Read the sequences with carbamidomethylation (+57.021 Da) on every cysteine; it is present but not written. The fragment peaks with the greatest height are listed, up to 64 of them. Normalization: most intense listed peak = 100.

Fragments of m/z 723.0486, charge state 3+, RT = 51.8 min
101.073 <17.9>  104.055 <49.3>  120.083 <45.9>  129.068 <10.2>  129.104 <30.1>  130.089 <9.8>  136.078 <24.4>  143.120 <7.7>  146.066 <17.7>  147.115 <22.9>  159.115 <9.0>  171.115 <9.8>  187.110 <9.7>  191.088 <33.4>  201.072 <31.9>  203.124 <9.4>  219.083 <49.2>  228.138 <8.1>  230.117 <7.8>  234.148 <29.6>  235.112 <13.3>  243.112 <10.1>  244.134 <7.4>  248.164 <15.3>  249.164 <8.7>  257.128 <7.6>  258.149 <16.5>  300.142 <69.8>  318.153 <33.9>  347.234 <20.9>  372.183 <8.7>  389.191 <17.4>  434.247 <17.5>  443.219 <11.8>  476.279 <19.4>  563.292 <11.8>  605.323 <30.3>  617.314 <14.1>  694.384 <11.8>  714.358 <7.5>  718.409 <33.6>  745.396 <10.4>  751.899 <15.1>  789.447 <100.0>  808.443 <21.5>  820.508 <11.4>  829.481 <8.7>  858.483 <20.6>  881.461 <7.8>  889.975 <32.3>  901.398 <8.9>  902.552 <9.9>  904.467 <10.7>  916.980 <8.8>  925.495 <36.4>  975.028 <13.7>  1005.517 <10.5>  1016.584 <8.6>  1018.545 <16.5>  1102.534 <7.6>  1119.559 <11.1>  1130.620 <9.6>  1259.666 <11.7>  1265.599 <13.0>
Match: MSVAYLDKENNIAIEELSK
Chance of being right: 99%
Could also be: none close
Formula: C94H155N23O33S
Matched intensity: 75%
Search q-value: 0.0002
Precursor neutral mass: 2166.124 Da
Ions assigned:
* 104.055 = M immonium
* 129.104 = y1-H2O+
* 130.089 = y1-NH3+
* 136.078 = Y immonium
* 143.120 = int. VA-CO
* 147.115 = y1+
* 159.115 = int. SV-CO
* 171.115 = int. VA
* 187.110 = int. SV
* 191.088 = a2+
* 201.072 = b2-H2O+
* 219.083 = b2+
* 228.138 = int. NI
* 234.148 = y2+
* 235.112 = int. AY
* 244.134 = int. DK
* 258.149 = int. KE
* 300.142 = b3-H2O+
* 318.153 = b3+
* 347.234 = y3+
* 372.183 = int. IEE
* 389.191 = b4+
* 443.219 = int. AIEE
* 476.279 = y4+
* 605.323 = y5+
* 694.384 = y12++
* 718.409 = y6+
* 751.899 = y13++
* 789.447 = y7+
* 808.443 = y14++
* 881.461 = y15-NH3++
* 889.975 = y15++
* 916.980 = y16-NH3++
* 925.495 = y16++
* 975.028 = y17++
* 1016.584 = y9+
* 1018.545 = y18++
* 1130.620 = y10+
* 1259.666 = y11+
* 1265.599 = b11+

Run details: Conditions of this sample: material: bacterial cells; medium: meat simulation medium; time: exponential growth phase. Protein digestion was performed with trypsin. Spectra were recorded on Q Exactive HF-X using HCD fragmentation.